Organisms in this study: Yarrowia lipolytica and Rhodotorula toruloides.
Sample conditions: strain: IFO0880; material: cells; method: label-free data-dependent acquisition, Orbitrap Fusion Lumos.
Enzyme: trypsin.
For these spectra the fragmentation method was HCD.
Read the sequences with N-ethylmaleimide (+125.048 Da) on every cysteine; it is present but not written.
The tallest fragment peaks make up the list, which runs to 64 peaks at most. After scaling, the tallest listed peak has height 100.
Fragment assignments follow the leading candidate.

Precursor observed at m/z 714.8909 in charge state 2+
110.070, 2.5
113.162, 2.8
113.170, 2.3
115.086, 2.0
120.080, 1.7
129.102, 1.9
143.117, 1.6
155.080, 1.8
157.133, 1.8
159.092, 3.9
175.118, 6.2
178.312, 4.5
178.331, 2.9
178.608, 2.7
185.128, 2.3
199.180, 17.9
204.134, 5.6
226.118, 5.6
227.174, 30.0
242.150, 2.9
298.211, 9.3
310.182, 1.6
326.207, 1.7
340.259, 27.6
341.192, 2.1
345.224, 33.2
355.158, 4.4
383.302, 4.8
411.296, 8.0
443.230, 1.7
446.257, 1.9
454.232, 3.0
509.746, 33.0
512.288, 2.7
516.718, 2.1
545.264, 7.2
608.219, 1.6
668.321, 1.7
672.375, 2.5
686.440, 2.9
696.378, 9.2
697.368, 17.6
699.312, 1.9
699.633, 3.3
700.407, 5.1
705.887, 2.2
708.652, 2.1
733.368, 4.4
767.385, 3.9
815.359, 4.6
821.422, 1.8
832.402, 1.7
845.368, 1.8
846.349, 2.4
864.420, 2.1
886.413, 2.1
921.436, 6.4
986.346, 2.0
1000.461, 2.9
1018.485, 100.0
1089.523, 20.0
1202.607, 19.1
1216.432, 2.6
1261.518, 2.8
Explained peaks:
* 204.134 = y2 +GK
* 446.257 = y4 +LE
* 733.368 = y7 +SEA
* 864.420 = y8 +M
* 921.436 = y9 +G
* 1018.485 = y10 +P
* 509.746 = y10²⁺
* 1089.523 = y11 +A
* 545.264 = y11²⁺
* 1202.607 = y12 +L
* 227.174 = b2 +LL
* 340.259 = b3 +L
* 411.296 = b4 +A
* 129.102 = y1-H2O
* 199.180 = a2
* 383.302 = a4
* 705.887 = p-H2O²⁺
* 155.080 = PG internal
* 157.133 = LA-CO internal
* 185.128 = LA internal
* 226.118 = APG internal
* 298.211 = LLA internal
Rank 1: LLLAPGMSEALEGK
Confidence in the match: almost certain, 99%
Molecular formula: C63H109N15O20S | Mass error: -1.5 ppm | Matched intensity: 65% | Cleavages seen: 8 of 13 | Residues the ladder does not order: S8-A10, L11-E12, G13-K14